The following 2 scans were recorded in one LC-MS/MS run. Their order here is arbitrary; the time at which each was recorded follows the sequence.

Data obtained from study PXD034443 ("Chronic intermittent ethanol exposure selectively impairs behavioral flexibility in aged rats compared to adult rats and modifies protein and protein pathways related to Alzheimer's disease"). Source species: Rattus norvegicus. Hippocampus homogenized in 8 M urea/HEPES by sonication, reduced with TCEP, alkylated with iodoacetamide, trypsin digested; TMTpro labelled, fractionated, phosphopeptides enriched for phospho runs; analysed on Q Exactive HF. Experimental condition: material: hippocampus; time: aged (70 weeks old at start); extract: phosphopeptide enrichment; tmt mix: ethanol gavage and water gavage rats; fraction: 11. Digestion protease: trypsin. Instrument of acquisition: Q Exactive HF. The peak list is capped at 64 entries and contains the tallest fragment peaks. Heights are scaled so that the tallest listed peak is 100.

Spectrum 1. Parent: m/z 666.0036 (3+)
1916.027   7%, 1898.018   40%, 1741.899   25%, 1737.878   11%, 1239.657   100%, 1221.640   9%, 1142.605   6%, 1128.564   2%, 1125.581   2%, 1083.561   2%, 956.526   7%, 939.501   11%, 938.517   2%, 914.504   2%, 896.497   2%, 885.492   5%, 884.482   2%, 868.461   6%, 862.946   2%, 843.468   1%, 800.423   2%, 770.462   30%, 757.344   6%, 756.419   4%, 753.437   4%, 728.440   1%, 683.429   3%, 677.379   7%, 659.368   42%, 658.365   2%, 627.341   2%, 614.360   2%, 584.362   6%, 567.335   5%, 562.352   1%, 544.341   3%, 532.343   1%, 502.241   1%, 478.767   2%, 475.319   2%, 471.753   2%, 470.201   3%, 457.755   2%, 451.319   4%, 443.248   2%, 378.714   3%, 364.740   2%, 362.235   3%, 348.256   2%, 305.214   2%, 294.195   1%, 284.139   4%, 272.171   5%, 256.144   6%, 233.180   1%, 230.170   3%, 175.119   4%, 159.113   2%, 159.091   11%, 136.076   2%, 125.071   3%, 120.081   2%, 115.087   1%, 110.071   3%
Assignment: [TMTpro]-GLS[Phospho]DPWADSVGVRPR
Probability: 99%
Annotated peaks: 159.09 W immonium, 175.12 y1, 256.14 internal-PW-CO, 272.17 y2, 284.14 internal-PW, 305.21 tag ion, 362.24 b1, 443.25 y8^2, 470.20 internal-DPWA, 475.32 b2, 478.77 y9^2, 544.34 b3-H3PO4, 567.34 y5-NH3, 584.36 y5, 659.37 b4-H3PO4, 683.43 y6, 753.44 y7-NH3, 756.42 b5-H3PO4, 757.34 b4, 770.46 y7, 868.46 y8-NH3, 885.49 y8, 938.52 y9-H2O, 939.50 y9-NH3, 956.53 y9, 1125.58 y10-NH3, 1128.56 b8-H3PO4, 1142.61 y10, 1221.64 y11-H2O, 1239.66 y11
RT: 89.5 min

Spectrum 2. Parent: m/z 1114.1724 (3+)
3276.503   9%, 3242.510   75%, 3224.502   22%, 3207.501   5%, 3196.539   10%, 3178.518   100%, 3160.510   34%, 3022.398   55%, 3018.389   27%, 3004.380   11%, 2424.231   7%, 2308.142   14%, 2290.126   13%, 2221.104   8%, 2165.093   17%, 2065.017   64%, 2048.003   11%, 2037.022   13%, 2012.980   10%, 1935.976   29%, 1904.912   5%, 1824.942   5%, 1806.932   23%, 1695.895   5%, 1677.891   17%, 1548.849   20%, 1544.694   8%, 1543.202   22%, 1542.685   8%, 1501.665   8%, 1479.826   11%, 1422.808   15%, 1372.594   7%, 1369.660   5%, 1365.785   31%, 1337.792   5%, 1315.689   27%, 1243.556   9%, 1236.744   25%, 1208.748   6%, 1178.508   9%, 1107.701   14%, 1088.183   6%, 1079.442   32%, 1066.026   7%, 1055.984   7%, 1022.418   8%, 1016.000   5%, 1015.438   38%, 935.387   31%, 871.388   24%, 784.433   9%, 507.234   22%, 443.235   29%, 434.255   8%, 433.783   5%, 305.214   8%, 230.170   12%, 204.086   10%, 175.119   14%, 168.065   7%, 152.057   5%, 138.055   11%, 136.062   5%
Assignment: [TMTpro]-EK[TMTpro]LQEEGGS[Phospho]EEEEVGSPSEDGM[Oxidation]QR
Probability: 99%
Annotated peaks: 175.12 y1, 305.21 tag ion, 433.78 b2^2, 434.26 b1, 443.24 y4-CH4SO, 507.23 y4, 871.39 y8-CH4SO, 935.39 y8, 1015.44 y10-CH4SO, 1022.42 y9, 1079.44 y10, 1107.70 b4, 1178.51 y11, 1208.75 a5, 1236.74 b5, 1243.56 y12-CH4SO, 1337.79 a6, 1365.79 b6, 1372.59 y13-CH4SO, 1422.81 b7, 1479.83 b8, 1548.85 b9-H3PO4, 1677.89 b10-H3PO4, 1806.93 b11-H3PO4, 1904.91 b11, 1935.98 b12-H3PO4, 2065.02 b13-H3PO4, 2221.10 b15-H3PO4, 2308.14 b16-H3PO4
RT: 60.6 min